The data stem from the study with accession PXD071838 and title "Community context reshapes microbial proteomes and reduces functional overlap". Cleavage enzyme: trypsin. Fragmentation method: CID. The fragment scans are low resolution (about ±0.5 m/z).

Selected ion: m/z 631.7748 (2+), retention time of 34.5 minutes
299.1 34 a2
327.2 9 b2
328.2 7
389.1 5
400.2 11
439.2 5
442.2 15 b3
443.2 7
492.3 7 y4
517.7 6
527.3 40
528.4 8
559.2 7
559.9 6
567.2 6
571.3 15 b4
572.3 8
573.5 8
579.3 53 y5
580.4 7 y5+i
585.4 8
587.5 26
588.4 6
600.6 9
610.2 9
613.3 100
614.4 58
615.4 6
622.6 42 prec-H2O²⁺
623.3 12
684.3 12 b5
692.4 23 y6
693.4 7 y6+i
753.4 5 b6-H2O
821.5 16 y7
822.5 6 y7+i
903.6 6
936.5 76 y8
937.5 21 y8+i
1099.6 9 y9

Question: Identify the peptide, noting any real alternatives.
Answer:
* YYDELSEESK, confident, 99%

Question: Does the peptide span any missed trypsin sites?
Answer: Count: 0.

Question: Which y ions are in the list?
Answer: y4, y5, y6, y7, y8 and y9.